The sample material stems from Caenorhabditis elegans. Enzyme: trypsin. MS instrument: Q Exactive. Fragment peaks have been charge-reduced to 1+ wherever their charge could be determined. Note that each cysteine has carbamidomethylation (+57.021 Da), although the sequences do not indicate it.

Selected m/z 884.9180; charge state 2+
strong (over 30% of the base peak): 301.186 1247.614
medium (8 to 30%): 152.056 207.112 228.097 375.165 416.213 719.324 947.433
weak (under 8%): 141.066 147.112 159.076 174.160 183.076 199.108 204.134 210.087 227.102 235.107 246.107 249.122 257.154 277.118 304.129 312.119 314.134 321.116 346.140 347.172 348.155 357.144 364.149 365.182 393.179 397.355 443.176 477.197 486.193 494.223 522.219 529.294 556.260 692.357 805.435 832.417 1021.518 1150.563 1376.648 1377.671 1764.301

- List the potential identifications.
  ASSFEPESQ(deam)LYIDPGK - 95%

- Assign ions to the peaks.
  141.066 b2-H2O | 147.112 y1 | 159.076 b2 | 199.108 internal-EP-CO | 204.134 y2 | 207.112 internal-SF-CO | 227.102 internal-EP | 228.097 b3-H2O | 235.107 internal-SF | 246.107 b3 | 249.122 internal-FE-CO | 277.118 internal-FE | 301.186 y3 | 314.134 internal-PES | 346.140 internal-SFE-H2O | 364.149 internal-SFE | 365.182 a4 | 375.165 b4-H2O | 393.179 b4 | 416.213 y4 | 443.176 internal-EPES | 494.223 a5 | 522.219 b5 | 529.294 y5 | 556.260 internal-PESQ(deam)L | 692.357 y6 | 719.324 internal-PESQ(deam)LY | 805.435 y7 | 1021.518 y9 | 1150.563 y10 | 1247.614 y11 | 1376.648 y12

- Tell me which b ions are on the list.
  b2, b3, b4 and b5.

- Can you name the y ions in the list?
  y1, y2, y3, y4, y5, y6, y7, y9, y10, y11 and y12.

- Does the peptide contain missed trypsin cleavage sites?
  The peptide contains none.

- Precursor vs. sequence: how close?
  The error is +0.6 ppm relative to the theoretical m/z of 884.9174.